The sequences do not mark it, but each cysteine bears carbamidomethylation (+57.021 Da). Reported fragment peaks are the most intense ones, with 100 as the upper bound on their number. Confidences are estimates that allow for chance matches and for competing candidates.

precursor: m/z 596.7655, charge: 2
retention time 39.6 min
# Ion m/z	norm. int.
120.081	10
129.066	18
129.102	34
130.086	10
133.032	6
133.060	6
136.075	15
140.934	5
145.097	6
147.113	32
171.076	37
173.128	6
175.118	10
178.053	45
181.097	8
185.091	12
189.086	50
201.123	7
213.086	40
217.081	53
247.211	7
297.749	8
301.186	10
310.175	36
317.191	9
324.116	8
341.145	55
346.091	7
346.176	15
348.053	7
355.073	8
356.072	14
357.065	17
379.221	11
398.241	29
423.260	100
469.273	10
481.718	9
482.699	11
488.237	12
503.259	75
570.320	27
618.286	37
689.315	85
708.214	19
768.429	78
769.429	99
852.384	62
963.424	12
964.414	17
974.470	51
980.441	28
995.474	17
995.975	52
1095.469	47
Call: PDQYADGEAAR
Confidence: secure, 99%
Theoretical neutral mass: 1191.5156 Da | Error: +0.7 ppm | Matched intensity: 34% | Source protein: Glycine N-methyltransferase (GNMT, Q14749) | Protein positions: 19-29 | Protein's organism: Homo sapiens | Order not shown by the fragments: G7-E8
Fragment matches:
- y7, 689.315
- y5, 503.259
- y8, 852.384
- b3, 341.145
- y10, 1095.469
- b2, 213.086
- y6, 618.286
- y9, 980.441
- imm. Y, 136.075
- a2, 185.091
- y9-17, 963.424
- y1, 175.118
- y3, 317.191
- y9-18^2+, 481.718
- b3-17, 324.116

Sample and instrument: The sample was obtained from Homo sapiens. Spectra were acquired by HCD fragmentation.